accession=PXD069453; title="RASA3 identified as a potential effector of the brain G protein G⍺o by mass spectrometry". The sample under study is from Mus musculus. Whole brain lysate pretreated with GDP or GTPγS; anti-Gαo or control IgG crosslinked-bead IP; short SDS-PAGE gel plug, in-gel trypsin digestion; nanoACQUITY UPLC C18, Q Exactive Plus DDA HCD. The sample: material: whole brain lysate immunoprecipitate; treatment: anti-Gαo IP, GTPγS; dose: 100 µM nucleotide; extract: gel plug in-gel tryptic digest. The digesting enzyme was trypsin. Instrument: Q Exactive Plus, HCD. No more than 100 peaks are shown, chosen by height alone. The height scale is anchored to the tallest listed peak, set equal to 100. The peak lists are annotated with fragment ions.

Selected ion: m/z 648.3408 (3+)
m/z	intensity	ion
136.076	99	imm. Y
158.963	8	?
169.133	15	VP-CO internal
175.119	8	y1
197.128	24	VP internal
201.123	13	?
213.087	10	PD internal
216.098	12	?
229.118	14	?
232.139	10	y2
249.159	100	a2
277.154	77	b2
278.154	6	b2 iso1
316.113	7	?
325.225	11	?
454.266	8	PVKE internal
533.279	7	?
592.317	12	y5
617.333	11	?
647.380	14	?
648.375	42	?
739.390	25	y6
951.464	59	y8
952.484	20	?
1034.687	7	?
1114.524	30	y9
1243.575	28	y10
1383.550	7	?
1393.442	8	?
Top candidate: LYVPVKEYPDFNFVGR
Confidence: 99%
Formula: C94H135N21O24
Matched intensity: 74%
Bond coverage: 8 of 15
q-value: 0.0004
Taxon: Mus musculus
Order not fixed by the main ion series: L1-Y2, V3-K6, P9-D10, N12-V14